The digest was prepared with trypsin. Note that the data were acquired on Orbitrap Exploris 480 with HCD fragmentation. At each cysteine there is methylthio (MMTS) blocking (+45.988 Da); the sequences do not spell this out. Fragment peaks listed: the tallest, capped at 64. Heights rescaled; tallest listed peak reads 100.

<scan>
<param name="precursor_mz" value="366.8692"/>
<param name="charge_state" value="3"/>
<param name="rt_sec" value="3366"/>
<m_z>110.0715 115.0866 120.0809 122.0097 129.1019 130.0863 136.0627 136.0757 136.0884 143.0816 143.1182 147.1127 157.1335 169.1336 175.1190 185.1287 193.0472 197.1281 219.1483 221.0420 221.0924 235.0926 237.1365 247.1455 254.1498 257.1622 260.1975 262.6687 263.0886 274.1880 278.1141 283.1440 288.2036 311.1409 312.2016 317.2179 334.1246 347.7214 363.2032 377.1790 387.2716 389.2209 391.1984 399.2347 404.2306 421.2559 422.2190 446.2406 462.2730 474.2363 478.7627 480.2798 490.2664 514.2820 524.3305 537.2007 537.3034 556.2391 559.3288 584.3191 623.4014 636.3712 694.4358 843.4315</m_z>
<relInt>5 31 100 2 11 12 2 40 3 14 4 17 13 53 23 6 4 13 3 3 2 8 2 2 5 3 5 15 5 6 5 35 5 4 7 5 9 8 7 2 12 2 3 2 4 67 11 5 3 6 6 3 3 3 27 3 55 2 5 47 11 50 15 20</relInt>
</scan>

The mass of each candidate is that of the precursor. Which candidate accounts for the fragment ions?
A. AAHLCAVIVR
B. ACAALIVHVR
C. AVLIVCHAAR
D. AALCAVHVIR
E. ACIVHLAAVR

Final answer: D, AALCAVHVIR. The counts of b and y ions that match are 6 for A, 6 for B, 2 for C, 14 for D and 5 for E.

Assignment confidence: secure, 99%
Ions assigned: y1 (175.12), y2 (288.20), y3 (387.27), y4 (524.33), y4²⁺ (262.67), y5 (623.40), y5²⁺ (312.20), y6 (694.44), y6²⁺ (347.72), y7 (843.43), y7²⁺ (422.22), y8²⁺ (478.76), y9²⁺ (514.28), b2 (143.08), a2 (115.09), internal-ALC (334.12), imm. H (110.07)